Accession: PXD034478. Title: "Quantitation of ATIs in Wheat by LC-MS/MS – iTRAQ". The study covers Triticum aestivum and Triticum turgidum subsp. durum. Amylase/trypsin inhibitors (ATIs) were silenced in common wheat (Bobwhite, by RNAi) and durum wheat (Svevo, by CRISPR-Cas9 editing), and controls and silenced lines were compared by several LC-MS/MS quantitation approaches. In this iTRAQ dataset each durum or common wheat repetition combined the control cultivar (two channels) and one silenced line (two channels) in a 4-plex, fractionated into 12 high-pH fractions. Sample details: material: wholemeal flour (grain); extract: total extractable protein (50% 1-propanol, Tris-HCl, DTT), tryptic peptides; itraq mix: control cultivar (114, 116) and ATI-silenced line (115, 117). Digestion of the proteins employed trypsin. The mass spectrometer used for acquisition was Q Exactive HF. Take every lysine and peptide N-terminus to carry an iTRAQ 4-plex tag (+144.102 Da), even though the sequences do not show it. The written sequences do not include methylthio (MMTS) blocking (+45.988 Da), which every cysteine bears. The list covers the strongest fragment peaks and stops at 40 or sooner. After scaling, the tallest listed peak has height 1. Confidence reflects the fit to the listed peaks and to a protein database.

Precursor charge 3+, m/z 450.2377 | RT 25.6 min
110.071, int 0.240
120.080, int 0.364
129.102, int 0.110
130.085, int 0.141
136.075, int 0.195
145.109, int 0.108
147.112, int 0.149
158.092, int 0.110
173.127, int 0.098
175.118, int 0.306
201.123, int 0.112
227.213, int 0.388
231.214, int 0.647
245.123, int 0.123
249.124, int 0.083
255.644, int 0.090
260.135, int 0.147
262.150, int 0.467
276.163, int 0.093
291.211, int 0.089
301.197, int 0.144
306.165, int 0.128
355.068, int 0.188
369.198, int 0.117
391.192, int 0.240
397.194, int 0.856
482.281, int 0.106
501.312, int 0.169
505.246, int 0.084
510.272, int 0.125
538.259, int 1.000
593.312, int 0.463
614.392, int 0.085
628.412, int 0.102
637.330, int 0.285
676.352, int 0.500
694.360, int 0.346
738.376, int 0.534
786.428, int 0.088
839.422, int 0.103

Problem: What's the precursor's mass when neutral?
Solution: Using (m/z − 1.00728) × 3, the mass is 1347.691 Da.

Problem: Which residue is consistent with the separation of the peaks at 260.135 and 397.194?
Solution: Here the gap is 137.059, a match for histidine (H) with its residue mass of 137.059.

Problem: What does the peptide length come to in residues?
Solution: 10 residues in total.

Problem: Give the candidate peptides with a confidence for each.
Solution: DHLTTVFESR
Estimated probability: 99%
Other candidates: nothing close

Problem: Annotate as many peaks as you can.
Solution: imm. H 110.07 | imm. F 120.08 | whole tag 145.11 | y1-NH3 158.09 | TV-CO internal 173.13 | y1 175.12 | TV internal 201.12 | y2-NH3 245.12 | b3++ 255.64 | b1 260.14 | y2 262.15 | b4++ 306.17 | a2 369.20 | y3 391.19 | b2 397.19 | a3 482.28 | y4 538.26 | b4-H2O 593.31 | y5 637.33 | b5-H2O 694.36 | y6 738.38 | y7 839.42

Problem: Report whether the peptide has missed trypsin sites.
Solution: No missed sites.

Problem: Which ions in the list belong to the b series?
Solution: b1, b2, b3 and b4.

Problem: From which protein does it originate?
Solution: glutathione transferase (LOC123098903, A0A3B6JQR7, Triticum aestivum), residues 61 to 70; the same sequence is also encoded elsewhere (other genes: 3).

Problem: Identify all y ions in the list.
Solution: y1, y2, y3, y4, y5, y6 and y7.